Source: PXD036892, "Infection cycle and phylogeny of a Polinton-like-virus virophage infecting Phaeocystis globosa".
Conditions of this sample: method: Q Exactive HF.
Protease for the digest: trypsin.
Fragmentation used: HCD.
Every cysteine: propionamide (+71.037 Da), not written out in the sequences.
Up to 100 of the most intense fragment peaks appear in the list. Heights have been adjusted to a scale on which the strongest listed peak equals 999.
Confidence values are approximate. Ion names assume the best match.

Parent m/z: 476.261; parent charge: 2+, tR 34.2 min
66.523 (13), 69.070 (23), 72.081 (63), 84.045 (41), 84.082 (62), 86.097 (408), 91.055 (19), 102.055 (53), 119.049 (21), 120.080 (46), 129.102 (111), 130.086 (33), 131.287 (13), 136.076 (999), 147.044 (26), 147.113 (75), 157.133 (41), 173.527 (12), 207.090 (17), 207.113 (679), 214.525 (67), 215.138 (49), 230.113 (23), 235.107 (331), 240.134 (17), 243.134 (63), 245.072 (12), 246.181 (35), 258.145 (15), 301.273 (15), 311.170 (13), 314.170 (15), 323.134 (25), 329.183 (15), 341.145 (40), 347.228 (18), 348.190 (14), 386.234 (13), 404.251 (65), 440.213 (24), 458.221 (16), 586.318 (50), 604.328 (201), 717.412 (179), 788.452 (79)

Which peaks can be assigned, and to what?
mz,ion
72.08,immonium V
84.05,immonium E-H2O
84.08,immonium K-NH3
86.10,immonium L/I
102.06,immonium E
129.10,y1-H2O
130.09,y1-NH3
136.08,immonium Y
147.11,y1
207.11,a2
215.14,internal-IE-CO
230.11,internal-AGT
235.11,b2
240.13,internal-GTV-H2O
243.13,internal-IE
246.18,y2
258.15,internal-GTV
314.17,internal-AIE
329.18,internal-AGTV
347.23,y3
348.19,b3
404.25,y4
586.32,y6-H2O
604.33,y6
717.41,y7
788.45,y8

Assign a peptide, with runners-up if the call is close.
YAIEAGTVK - 0.99

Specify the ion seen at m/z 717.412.
The annotation at m/z 717.412 is y7, which stands for the last 7 residues (IEAGTVK), charge 1+.